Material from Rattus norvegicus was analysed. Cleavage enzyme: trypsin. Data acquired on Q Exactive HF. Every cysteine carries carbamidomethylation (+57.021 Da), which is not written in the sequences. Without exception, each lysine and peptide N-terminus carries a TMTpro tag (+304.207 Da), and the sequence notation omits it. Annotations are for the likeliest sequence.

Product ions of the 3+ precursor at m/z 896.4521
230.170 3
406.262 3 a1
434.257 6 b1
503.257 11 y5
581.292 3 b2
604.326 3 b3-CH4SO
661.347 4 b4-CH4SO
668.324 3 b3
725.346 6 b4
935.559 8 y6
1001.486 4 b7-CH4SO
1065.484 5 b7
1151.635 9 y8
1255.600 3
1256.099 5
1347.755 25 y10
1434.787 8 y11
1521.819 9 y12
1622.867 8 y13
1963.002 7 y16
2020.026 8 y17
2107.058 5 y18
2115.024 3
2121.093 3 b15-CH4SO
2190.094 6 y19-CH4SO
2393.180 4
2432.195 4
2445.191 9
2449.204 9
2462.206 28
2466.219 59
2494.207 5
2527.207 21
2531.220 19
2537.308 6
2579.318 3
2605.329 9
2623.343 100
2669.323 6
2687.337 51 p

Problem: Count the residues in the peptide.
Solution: 20 residues long.

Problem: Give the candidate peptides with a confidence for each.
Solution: EM[Oxidation]SGPNETSSPVSEKPSGSR
Posterior probability: 99%
Also possible: none

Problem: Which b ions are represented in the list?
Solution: b1, b2, b3, b4 and b7.

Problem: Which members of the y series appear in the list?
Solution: y5, y6, y8, y10, y11, y12, y13, y16, y17 and y18.